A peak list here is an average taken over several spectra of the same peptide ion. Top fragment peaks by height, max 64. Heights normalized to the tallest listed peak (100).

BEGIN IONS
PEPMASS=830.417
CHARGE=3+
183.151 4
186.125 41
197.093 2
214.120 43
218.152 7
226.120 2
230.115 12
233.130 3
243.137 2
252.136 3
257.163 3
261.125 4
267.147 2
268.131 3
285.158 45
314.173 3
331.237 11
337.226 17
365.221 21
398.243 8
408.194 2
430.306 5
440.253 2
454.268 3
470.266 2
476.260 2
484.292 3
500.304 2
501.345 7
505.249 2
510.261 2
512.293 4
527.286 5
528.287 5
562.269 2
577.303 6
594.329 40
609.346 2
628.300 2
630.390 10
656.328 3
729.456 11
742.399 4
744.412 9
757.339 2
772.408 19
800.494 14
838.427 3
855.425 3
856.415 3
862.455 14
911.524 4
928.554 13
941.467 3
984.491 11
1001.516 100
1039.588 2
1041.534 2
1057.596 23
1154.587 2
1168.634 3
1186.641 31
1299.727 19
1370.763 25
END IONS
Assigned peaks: 218.15 y2, 331.24 y3, 430.31 y4, 501.35 y5, 630.39 y6, 729.46 y7, 800.49 y8, 928.55 y9, 1057.60 y10, 1186.64 y11, 1299.73 y12, 1370.76 y13, 243.14 b2, 911.52 y9-NH3, 1039.59 y10-H2O, 1168.63 y11-H2O, 285.16 internal NVA, 314.17 internal ALE, 398.24 internal NVAL
Assignment: ELM[Oxidation]DNMRNVALEEQAVEAVLAK, 0.55 / ELMDNM[Oxidation]RNVALEEQAVEAVLAK, 0.40
Source protein: Trigger factor (tig, P0A850)
Organism: Escherichia coli

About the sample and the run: Sample species: Escherichia coli. Fragmentation: HCD.